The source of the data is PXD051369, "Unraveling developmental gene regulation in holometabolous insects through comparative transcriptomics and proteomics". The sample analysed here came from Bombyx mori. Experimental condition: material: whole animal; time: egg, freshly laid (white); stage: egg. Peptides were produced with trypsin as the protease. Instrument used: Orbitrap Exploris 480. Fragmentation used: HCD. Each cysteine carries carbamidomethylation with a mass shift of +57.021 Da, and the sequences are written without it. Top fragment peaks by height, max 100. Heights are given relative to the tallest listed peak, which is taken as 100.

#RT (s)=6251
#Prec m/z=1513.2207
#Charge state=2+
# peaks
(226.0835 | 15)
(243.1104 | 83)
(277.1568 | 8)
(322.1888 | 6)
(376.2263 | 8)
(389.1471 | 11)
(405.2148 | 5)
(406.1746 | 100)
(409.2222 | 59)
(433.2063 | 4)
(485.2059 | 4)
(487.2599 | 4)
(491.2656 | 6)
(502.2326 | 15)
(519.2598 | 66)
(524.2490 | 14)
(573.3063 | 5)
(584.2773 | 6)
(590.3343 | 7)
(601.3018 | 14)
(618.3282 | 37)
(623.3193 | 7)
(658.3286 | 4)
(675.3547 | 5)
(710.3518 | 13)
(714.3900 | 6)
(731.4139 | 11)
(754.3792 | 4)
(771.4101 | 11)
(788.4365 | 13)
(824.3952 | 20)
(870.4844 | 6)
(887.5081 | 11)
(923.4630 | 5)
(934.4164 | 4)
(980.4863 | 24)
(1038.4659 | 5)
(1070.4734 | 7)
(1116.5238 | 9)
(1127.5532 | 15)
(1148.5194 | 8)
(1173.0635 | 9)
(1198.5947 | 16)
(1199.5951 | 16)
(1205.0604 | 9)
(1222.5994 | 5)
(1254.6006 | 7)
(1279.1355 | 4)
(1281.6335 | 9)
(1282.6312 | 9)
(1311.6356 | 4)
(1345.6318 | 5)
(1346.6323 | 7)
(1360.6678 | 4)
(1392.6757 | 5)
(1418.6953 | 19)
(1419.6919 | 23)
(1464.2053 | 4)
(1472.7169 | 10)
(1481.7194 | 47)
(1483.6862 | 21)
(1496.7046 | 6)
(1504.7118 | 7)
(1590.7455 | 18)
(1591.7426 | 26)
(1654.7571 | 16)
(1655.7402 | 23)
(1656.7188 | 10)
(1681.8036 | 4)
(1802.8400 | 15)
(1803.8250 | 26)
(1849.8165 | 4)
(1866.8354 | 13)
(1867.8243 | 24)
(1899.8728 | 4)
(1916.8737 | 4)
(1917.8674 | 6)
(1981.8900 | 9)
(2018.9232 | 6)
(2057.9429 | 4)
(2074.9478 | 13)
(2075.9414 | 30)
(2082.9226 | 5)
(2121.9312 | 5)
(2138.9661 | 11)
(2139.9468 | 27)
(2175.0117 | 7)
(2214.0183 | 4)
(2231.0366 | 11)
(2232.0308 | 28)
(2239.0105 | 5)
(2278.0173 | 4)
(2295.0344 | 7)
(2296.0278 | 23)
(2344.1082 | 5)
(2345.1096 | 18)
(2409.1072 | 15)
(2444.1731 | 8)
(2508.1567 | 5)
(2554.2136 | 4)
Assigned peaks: 226.0835 (b_2-NH3+) | 243.1104 (b_2+) | 277.1568 (int. YL) | 322.1888 (y_2+) | 376.2263 (int. YLV) | 389.1471 (b_3-NH3+) | 405.2148 (int. QYL) | 406.1746 (b_3+) | 409.2222 (y_3+) | 491.2656 (a_4+) | 502.2326 (b_4-NH3+) | 519.2598 (b_4+) | 524.2490 (y_4+) | 590.3343 (a_5+) | 601.3018 (b_5-NH3+) | 618.3282 (b_5+) | 623.3193 (y_5+) | 710.3518 (y_6+) | 714.3900 (b_6-NH3+) | 731.4139 (b_6+) | 771.4101 (b_7-NH3+) | 788.4365 (b_7+) | 824.3952 (y_7+) | 870.4844 (b_8-NH3+) | 887.5081 (b_8+) | 923.4630 (y_8+) | 980.4863 (y_9+) | 1127.5532 (y_10+) | 1198.5947 (y_11+) | 1199.5951 (y_11+ isotope) | 1281.6335 (y_12-CH4SO+) | 1282.6312 (y_12-CH4SO+ isotope) | 1345.6318 (y_12+) | 1346.6323 (y_12+ isotope) | 1418.6953 (y_13-CH4SO+) | 1419.6919 (y_13-CH4SO+ isotope) | 1504.7118 (precursor-NH3++) | 1590.7455 (y_15-CH4SO+) | 1591.7426 (y_15-CH4SO+ isotope) | 1866.8354 (y_17+) | 1867.8243 (y_17+ isotope) | 1916.8737 (y_18-CH4SO+) | 1917.8674 (y_18-CH4SO+ isotope) | 2074.9478 (y_20-CH4SO+) | 2075.9414 (y_20-CH4SO+ isotope) | 2231.0366 (y_22-CH4SO+) | 2232.0308 (y_22-CH4SO+ isotope) | 2278.0173 (y_22-NH3+) | 2295.0344 (y_22+) | 2344.1082 (y_23-CH4SO+)
Leading candidate: NQYLVLGVGTNPN[Deamidated]GDHM[Oxidation]AFGVNSVDSFR [0.65]
Neutral mass: 3024.427 Da